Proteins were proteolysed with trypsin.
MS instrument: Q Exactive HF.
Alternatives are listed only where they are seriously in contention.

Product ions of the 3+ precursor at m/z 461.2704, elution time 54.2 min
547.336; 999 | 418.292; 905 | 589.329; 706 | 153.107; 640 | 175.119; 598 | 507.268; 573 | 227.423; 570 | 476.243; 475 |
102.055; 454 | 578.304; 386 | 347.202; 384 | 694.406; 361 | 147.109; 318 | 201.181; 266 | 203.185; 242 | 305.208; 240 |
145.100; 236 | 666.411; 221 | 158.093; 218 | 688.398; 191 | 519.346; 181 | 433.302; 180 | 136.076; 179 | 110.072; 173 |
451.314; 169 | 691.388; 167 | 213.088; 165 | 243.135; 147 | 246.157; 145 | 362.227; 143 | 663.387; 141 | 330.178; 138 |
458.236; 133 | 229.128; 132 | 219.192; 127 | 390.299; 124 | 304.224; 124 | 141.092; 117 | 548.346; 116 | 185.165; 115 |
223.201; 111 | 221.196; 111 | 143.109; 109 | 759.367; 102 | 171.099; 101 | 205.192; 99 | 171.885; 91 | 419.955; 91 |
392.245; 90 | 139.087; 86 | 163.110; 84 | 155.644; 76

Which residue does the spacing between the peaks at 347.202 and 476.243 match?
A difference of 129.041 is observed; it matches glutamate (E), residue mass 129.043.

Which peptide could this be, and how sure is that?
[iTRAQ8plex]-IEFVIETAR
Estimated probability: 99%

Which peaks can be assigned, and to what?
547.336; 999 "b2" | 418.292; 905 "b1" | 589.329; 706 "y5" | 153.107; 640 "none" | 175.119; 598 "y1" | 507.268; 573 "none" | 227.423; 570 "none" | 476.243; 475 "y4" |
102.055; 454 "imm E" | 578.304; 386 "none" | 347.202; 384 "y3" | 694.406; 361 "b3" | 147.109; 318 "none" | 201.181; 266 "none" | 203.185; 242 "none" | 305.208; 240 "none" |
145.100; 236 "none" | 666.411; 221 "a3" | 158.093; 218 "y1-NH3" | 688.398; 191 "y6" | 519.346; 181 "a2" | 433.302; 180 "none" | 136.076; 179 "none" | 110.072; 173 "none" |
451.314; 169 "none" | 691.388; 167 "none" | 213.088; 165 "none" | 243.135; 147 "internal-IE" | 246.157; 145 "y2" | 362.227; 143 "none" | 663.387; 141 "none" | 330.178; 138 "y3-NH3" |
458.236; 133 "y4-H2O" | 229.128; 132 "y2-NH3" | 219.192; 127 "none" | 390.299; 124 "a1" | 304.224; 124 "none" | 141.092; 117 "none" | 548.346; 116 "none" | 185.165; 115 "none" |
223.201; 111 "none" | 221.196; 111 "none" | 143.109; 109 "none" | 759.367; 102 "none" | 171.099; 101 "none" | 205.192; 99 "none" | 171.885; 91 "none" | 419.955; 91 "none" |
392.245; 90 "none" | 139.087; 86 "none" | 163.110; 84 "none" | 155.644; 76 "none"

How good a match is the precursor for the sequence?
The computed m/z is 461.2713; the error is therefore -1.9 ppm.

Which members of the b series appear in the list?
b1, b2 and b3.

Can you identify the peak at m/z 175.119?
m/z 175.119: y1, the last residue (R), charge 1+.